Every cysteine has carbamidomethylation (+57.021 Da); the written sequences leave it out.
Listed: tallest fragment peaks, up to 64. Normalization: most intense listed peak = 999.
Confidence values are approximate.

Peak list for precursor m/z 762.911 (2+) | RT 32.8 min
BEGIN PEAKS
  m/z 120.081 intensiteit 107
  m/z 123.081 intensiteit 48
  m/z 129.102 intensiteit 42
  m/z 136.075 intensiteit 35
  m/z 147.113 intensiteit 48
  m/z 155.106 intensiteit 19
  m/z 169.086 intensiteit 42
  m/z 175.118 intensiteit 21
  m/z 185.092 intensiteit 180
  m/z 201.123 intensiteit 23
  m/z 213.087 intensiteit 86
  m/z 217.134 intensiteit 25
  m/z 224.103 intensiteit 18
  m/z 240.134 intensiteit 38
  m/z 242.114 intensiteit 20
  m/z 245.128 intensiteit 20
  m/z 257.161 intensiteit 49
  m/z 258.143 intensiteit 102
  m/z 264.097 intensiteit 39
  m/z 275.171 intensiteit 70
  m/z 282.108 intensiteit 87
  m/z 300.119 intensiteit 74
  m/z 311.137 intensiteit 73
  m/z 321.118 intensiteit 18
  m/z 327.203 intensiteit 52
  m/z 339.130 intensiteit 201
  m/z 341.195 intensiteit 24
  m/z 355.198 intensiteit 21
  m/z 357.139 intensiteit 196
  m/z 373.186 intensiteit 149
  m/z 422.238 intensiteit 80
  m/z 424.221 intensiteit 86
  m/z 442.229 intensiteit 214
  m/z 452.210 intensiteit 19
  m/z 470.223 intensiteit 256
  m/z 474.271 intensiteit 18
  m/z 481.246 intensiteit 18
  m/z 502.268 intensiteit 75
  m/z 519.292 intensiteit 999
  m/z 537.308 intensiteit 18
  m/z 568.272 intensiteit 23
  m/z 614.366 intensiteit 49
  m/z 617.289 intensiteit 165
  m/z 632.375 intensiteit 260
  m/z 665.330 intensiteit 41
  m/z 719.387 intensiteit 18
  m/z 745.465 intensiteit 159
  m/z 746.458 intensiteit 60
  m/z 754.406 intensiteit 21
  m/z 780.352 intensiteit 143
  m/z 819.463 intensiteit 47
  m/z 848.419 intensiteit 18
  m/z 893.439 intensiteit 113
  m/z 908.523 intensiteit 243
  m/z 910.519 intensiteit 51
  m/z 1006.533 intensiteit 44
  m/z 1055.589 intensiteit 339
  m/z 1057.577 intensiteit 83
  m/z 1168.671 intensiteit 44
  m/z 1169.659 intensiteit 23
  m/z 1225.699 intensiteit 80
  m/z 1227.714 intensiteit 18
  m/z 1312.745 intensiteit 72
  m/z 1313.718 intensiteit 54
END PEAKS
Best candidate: DPSGLFYILPFQK
Confidence: almost certain
Molecular formula: C75H109N15O19 | Matched intensity: 87% | From protein: Actin-related protein 6 (ACTR6, Q9GZN1) | Location: 50-62 | Taxon: Homo sapiens | Precursor neutral mass: 1523.807 Da
Peak labels:
- 120.081: Imm-F
- 129.102: y1-H2O
- 136.075: Imm-Y
- 147.113: y1
- 185.092: a2
- 213.087: b2
- 217.134: internal PF-CO
- 224.103: internal PSG-H2O
- 242.114: internal PSG
- 245.128: internal PF
- 257.161: y2-H2O
- 258.143: y2-NH3
- 275.171: y2
- 282.108: b3-H2O
- 300.119: b3
- 311.137: internal FY
- 339.130: b4-H2O
- 355.198: internal PSGL
- 357.139: b4
- 373.186: internal PFQ
- 422.238: y3
- 424.221: internal LFY
- 442.229: a5
- 452.210: b5-H2O
- 470.223: b5
- 481.246: internal GLFY
- 502.268: y4-NH3
- 519.292: y4
- 537.308: internal LFYI
- 617.289: b6
- 632.375: y5
- 665.330: internal PSGLFY
- 745.465: y6
- 754.406: precursor-NH3++
- 780.352: b7
- 893.439: b8
- 908.523: y7
- 1006.533: b9
- 1055.589: y8
- 1168.671: y9
- 1225.699: y10
- 1312.745: y11

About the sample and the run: Sample origin: Homo sapiens. Sample details: run type: fraction series; strain: HEK293; material: cells; fraction: 08. For digestion, trypsin was used. Fragmentation: HCD.